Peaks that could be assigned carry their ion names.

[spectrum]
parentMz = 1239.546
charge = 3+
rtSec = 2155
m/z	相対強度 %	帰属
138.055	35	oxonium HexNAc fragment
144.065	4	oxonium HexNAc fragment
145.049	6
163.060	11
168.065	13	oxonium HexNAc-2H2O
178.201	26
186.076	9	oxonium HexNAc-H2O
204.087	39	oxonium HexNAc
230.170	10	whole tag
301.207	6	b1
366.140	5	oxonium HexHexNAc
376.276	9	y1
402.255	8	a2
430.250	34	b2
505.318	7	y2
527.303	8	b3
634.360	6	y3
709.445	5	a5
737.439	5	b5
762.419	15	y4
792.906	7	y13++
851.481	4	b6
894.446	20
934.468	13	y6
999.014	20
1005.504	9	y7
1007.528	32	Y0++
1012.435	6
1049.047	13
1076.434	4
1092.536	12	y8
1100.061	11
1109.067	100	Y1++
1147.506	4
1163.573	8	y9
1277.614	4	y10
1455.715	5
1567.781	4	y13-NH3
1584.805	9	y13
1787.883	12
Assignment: [+229.1629]-AEPPLN[+1702.5813]ASAGDQEEK[+229.1629] (prob. 90%)
Chemical formula: C144[13C]8H248N22[15N]2O81 | Cleavages seen: 12 of 14 | Taxon: Mus musculus | Order not fixed by the main ion series: P4-L5, G10-D11

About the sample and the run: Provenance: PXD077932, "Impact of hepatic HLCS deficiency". Origin (species): Mus musculus. Recorded for this sample: run type: fraction series; material: liver; genotype: Hlcs floxed; time: 24 h fasted; tmt mix: eGFP-injected control and iCre-injected Hlcs liver knockout; fraction: 10. The protease here was trypsin. Fragment spectra were generated by HCD and measured on Orbitrap Fusion Lumos.